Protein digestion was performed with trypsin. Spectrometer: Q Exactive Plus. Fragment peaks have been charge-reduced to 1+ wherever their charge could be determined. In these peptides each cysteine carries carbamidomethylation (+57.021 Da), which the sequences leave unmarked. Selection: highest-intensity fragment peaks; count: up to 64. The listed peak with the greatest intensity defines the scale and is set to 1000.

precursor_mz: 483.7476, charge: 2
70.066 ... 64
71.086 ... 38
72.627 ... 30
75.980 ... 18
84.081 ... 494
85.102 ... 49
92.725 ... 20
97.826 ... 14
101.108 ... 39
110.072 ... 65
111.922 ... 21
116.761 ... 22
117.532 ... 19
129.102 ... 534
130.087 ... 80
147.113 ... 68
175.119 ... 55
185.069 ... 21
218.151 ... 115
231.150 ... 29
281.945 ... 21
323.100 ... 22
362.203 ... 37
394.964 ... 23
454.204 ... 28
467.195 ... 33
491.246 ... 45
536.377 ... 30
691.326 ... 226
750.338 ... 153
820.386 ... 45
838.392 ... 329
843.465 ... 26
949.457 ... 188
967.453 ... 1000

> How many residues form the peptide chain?
The peptide is 9 residues long.

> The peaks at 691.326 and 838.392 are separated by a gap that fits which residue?
Taking the difference yields 147.066, in agreement with phenylalanine (F), residue mass 147.068.

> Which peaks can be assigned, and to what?
147.113 y1, 218.151 y2, 362.203 y4, 491.246 y5, 691.326 y7, 838.392 y8, 820.386 b8, 129.102 y1-18, 130.087 y1-17, 101.108 a1, 84.081 immonium K-17

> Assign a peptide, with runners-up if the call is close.
KFAEESGAK
Confidence: near certain, 99%

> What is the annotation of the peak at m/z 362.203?
The ion at m/z 362.203 is y4, corresponding to the last 4 residues (SGAK), charge 1+.

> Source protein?
Ornithine carbamoyltransferase, catabolic (arcB, P08308), residues 204 to 212.